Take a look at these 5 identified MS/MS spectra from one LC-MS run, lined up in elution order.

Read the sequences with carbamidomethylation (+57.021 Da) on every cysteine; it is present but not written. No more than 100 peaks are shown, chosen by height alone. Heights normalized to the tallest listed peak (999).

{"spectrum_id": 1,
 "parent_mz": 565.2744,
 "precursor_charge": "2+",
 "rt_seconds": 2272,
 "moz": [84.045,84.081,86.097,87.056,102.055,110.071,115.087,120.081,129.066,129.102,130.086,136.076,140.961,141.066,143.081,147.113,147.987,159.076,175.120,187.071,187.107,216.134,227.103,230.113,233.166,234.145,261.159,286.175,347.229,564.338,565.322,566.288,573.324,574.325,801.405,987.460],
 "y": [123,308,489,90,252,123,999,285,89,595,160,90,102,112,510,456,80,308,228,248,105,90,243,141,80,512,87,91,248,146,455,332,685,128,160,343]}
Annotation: 147.11 [y1 +K]; 234.15 [y2 +S]; 347.23 [y3 +L]; 573.32 [y5 +PE]; 801.41 [y7 +NN]; 143.08 [b2 +AA]; 129.10 [y1-H2O]; 130.09 [y1-NH3]; 216.13 [y2-H2O]; 115.09 [a2]; 129.07 [internal-AG]; 159.08 [internal-GE-CO]; 187.07 [internal-GE]; 227.10 [internal-PE]; 84.05 [imm. E-H2O]; 84.08 [imm. K-NH3]; 86.10 [imm. L/I]; 87.06 [imm. N]; 102.06 [imm. E]; 574.33 [y5 isotope]
Assignment: AAGENNPELSK
Chance of being right: 90%

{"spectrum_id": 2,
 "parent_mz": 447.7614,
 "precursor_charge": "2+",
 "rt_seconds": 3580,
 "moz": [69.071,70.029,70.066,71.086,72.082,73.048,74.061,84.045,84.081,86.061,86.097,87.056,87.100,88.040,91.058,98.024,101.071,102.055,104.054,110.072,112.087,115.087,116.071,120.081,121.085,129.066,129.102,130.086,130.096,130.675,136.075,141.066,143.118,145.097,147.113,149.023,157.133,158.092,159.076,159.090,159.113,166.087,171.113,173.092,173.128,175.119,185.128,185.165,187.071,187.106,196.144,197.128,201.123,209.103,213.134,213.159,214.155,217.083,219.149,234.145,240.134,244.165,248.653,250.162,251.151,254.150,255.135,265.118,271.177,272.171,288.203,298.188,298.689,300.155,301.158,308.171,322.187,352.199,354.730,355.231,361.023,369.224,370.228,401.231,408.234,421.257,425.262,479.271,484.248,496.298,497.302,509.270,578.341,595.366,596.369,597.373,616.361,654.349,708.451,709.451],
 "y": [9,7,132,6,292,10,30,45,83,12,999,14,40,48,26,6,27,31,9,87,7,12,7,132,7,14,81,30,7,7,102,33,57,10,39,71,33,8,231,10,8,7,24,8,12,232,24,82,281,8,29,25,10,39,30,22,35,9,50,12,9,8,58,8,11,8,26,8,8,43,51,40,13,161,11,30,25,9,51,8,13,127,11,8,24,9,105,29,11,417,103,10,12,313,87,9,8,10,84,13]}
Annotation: 175.12 [y1 +R]; 288.20 [y2 +L]; 425.26 [y3 +H]; 496.30 [y4 +A]; 248.65 [y4++]; 595.37 [y5 +V]; 298.19 [y5++]; 708.45 [y6 +L]; 354.73 [y6++]; 187.07 [b2 +DA]; 300.16 [b3 +L]; 158.09 [y1-NH3]; 271.18 [y2-NH3]; 408.23 [y3-NH3]; 479.27 [y4-NH3]; 578.34 [y5-NH3]; 88.04 [a1]; 159.08 [a2]; 143.12 [internal-VA-CO]; 157.13 [internal-AL-CO]; 171.11 [internal-VA]; 185.13 [internal-AL]; 185.17 [internal-LV-CO]; 209.10 [internal-AH]; 213.16 [internal-LV]; 251.15 [internal-HL]; 308.17 [internal-VAH]; 322.19 [internal-AHL]; 355.23 [internal-ALVA]; 421.26 [internal-LVAH]; 72.08 [imm. V]; 86.10 [imm. L/I]; 110.07 [imm. H]; 112.09 [imm. R-NH3]; 87.10 [imm. L/I isotope]; 298.69 [y5++ isotope]; 301.16 [b3 isotope]; 497.30 [y4 isotope]; 596.37 [y5 isotope]; 597.37 [y5 2nd isotope]; 709.45 [y6 isotope]
Assignment: DALVAHLR
Chance of being right: 99%

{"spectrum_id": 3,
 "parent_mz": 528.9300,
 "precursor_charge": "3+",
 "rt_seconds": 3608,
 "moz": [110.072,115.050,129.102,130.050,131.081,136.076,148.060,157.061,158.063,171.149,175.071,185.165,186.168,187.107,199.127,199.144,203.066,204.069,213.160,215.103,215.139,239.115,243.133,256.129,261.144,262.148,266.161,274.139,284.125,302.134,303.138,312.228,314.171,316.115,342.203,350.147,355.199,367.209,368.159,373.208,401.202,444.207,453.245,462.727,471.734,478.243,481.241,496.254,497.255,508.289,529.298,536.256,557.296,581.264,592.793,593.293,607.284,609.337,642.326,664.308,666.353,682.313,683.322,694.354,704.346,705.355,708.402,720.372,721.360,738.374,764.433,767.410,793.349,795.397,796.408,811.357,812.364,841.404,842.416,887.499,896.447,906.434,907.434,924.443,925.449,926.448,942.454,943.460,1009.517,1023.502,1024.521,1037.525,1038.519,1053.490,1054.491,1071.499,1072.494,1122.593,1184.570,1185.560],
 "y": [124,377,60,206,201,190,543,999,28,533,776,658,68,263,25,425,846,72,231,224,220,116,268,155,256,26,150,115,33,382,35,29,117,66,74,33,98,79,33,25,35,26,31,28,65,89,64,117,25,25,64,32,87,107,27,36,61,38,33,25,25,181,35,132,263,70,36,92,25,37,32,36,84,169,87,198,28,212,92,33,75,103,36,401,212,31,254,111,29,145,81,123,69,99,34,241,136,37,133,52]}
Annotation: 148.06 [y1 +E]; 261.14 [y2 +I]; 704.35 [y6]; 841.40 [y7 +H]; 942.45 [y8 +T]; 471.73 [y8++]; 1071.50 [y9 +E]; 536.26 [y9++]; 1184.57 [y10 +I]; 592.79 [y10++]; 642.33 [y11++ +V]; 203.07 [b2 +SD]; 302.13 [b3 +V]; 401.20 [b4 +V]; 130.05 [y1-H2O]; 243.13 [y2-H2O]; 924.44 [y8-H2O]; 462.73 [y8-H2O++]; 1053.49 [y9-H2O]; 284.13 [b3-H2O]; 175.07 [a2]; 274.14 [a3]; 373.21 [a4]; 171.15 [internal-VV-CO]; 185.17 [internal-VI-CO]; 187.11 [internal-DV-CO]; 199.14 [internal-VV]; 213.16 [internal-VI]; 215.10 [internal-DV]; 239.12 [internal-TH]; 266.16 [internal-HK]; 312.23 [internal-VVI]; 314.17 [internal-DVV]; 316.12 [internal-EGE]; 342.20 [internal-VIE]; 350.15 [internal-ETH-H2O]; 367.21 [internal-THK]; 368.16 [internal-ETH]; 444.21 [internal-KEGE]; 481.24 [internal-IETH]; 496.25 [internal-ETHK]; 110.07 [imm. H]; 186.17 [internal-VI-CO isotope]; 204.07 [b2 isotope]; 262.15 [y2 isotope]; 303.14 [b3 isotope]; 497.26 [internal-ETHK isotope]; 593.29 [y10++ isotope]; 705.36 [y6 isotope]; 925.45 [y8-H2O isotope]; 926.45 [y8-H2O 2nd isotope]; 943.46 [y8 isotope]; 1054.49 [y9-H2O isotope]; 1072.49 [y9 isotope]
Assignment: SDVVIETHKEGEIE
Chance of being right: 99%

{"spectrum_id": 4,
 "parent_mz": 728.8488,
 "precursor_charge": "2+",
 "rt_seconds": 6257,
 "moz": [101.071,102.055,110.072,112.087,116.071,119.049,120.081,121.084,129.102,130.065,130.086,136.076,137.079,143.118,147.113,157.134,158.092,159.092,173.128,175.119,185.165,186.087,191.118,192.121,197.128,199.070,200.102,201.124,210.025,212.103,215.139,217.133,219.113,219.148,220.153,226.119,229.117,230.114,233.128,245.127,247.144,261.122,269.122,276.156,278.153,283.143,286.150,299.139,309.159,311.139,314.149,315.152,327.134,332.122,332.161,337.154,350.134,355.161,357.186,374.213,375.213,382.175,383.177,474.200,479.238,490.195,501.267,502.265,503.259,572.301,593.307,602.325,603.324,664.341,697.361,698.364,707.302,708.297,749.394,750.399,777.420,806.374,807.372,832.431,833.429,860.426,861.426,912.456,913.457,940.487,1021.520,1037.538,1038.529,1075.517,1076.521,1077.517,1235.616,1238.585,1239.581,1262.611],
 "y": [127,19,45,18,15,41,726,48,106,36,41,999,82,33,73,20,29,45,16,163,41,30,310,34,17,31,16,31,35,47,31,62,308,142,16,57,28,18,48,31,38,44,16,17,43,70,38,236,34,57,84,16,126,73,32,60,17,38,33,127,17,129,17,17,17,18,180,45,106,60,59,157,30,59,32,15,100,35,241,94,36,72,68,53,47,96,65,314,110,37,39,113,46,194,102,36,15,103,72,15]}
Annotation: 175.12 [y1 +R]; 374.21 [y3 +AQ]; 503.26 [y4 +E]; 602.33 [y5 +V]; 749.39 [y6 +F]; 912.46 [y7 +Y]; 1075.52 [y8 +Y]; 1238.59 [y9 +Y]; 219.11 [b2 +AF]; 382.18 [b3 +Y]; 708.30 [b5 +YY]; 158.09 [y1-NH3]; 286.15 [y2-NH3]; 357.19 [y3-NH3]; 191.12 [a2]; 200.10 [internal-AQ]; 201.12 [internal-VE-CO]; 219.15 [internal-FV-CO]; 229.12 [internal-VE]; 247.14 [internal-FV]; 283.14 [internal-FY-CO]; 299.14 [internal-YY-CO]; 311.14 [internal-FY]; 327.13 [internal-YY]; 474.20 [internal-FYY]; 490.20 [internal-YYY]; 101.07 [imm. Q]; 102.06 [imm. E]; 112.09 [imm. R-NH3]; 120.08 [imm. F]; 136.08 [imm. Y]; 121.08 [imm. F isotope]; 137.08 [imm. Y isotope]; 192.12 [a2 isotope]; 220.15 [internal-FV-CO isotope]; 375.21 [y3 isotope]; 383.18 [b3 isotope]; 603.32 [y5 isotope]; 750.40 [y6 isotope]; 913.46 [y7 isotope]; 1076.52 [y8 isotope]; 1077.52 [y8 2nd isotope]; 1239.58 [y9 isotope]
Assignment: AFYYYFVEAQR
Chance of being right: 99%

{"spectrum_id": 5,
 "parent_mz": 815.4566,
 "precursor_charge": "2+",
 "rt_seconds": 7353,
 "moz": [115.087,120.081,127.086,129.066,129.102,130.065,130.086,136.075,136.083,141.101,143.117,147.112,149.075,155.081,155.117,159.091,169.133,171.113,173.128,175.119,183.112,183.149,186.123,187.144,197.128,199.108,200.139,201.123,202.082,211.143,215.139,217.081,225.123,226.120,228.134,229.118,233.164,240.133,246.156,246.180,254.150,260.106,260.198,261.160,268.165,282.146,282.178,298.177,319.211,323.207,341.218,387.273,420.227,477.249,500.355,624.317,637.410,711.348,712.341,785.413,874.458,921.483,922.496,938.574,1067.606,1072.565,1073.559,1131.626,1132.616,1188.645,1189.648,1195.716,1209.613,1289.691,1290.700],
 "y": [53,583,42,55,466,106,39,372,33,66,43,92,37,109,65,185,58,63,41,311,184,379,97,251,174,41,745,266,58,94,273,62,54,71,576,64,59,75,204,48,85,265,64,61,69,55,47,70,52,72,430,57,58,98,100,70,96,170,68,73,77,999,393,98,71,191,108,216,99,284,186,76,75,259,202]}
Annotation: 147.11 [y1 +K]; 260.20 [y2 +L]; 420.23 [y3 +C]; 477.25 [y4 +G]; 624.32 [y5 +F]; 711.35 [y6 +S]; 921.48 [y8 +PL]; 1131.63 [y10 +PI]; 1188.65 [y11 +G]; 1289.69 [y12 +T]; 228.13 [b2 +NL]; 341.22 [b3 +L]; 129.10 [y1-H2O]; 130.09 [y1-NH3]; 323.21 [b3-H2O]; 200.14 [a2]; 127.09 [internal-GP-CO]; 155.08 [internal-GP]; 173.13 [internal-LS-CO]; 183.11 [internal-LS-H2O]; 183.15 [internal-PI-CO]; 187.14 [internal-LT-CO]; 197.13 [internal-LT-H2O]; 201.12 [internal-LS]; 211.14 [internal-PI]; 215.14 [internal-LT]; 268.17 [internal-GPI]; 298.18 [internal-PLS]; 120.08 [imm. F]; 1189.65 [y11 isotope]; 1290.70 [y12 isotope]
Assignment: NLLTGPIPLSFGCLK
Chance of being right: 99%

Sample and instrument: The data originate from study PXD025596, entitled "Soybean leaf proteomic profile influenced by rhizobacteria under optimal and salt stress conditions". Derived from Glycine max. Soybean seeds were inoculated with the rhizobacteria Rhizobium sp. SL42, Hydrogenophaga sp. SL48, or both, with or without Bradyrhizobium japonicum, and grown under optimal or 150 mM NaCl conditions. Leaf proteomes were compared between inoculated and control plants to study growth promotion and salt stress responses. Enzyme used for proteolysis: trypsin. These spectra were measured on Q Exactive HF.